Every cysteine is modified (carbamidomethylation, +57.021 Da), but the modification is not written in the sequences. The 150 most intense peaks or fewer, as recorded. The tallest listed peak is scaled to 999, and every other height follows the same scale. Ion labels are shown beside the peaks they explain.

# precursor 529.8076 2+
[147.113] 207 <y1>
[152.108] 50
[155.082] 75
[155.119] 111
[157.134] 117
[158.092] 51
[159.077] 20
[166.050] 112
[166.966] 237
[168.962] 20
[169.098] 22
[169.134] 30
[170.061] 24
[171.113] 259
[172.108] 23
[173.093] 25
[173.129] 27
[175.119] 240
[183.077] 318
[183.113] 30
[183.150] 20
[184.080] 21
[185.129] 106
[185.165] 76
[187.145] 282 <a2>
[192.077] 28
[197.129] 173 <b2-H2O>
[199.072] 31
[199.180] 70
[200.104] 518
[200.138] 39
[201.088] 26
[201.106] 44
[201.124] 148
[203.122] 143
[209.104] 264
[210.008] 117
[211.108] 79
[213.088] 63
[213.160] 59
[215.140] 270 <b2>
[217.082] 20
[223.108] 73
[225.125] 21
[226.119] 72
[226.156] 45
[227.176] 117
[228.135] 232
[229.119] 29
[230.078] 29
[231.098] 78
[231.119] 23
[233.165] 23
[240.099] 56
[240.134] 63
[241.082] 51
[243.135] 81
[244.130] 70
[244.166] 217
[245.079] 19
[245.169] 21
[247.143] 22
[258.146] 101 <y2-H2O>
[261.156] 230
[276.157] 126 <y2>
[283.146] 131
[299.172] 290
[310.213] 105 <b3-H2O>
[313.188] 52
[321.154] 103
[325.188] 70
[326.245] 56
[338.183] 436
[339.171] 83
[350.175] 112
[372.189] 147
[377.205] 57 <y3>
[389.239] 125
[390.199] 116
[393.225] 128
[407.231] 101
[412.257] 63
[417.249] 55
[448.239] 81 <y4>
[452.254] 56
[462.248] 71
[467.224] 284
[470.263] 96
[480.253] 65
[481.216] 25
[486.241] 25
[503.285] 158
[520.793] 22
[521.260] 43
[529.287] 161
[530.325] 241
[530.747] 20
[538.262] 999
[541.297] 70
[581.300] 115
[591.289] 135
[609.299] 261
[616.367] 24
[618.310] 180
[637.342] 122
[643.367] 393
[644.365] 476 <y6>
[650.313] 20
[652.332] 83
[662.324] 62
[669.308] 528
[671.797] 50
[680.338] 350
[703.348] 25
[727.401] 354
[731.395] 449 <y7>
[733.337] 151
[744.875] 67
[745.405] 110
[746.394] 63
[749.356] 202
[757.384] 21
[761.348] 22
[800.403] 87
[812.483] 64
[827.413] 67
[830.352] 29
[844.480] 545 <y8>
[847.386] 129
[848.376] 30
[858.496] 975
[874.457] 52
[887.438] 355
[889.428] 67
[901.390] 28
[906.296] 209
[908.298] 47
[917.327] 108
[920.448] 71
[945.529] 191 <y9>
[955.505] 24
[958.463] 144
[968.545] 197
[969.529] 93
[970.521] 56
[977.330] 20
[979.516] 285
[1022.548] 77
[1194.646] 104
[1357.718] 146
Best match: LTLSPVATEK
ID confidence: confident, 99%
Modifications: none
Molecular formula: C47H83N11O16
Precursor mass error: -1.2 ppm
Cleavages seen: 8 of 9

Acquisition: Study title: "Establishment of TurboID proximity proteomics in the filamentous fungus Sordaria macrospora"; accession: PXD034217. Biological source: Sordaria macrospora. The study establishes TurboID-based proximity labeling (BioID) in the filamentous fungus Sordaria macrospora, using the STRIPAK complex interactor SCI1 as bait. Four biological replicates of a deletion strain complemented with SCI1-TurboID and four of a control strain expressing free TurboID were biotin-boosted, and biotinylated proteins were affinity-enriched and quantified label-free. The peptides come from proteins digested with trypsin. The data come from Q Exactive HF. Multiply charged fragments may be listed at their singly charged m/z, since the data were charge-deconvoluted.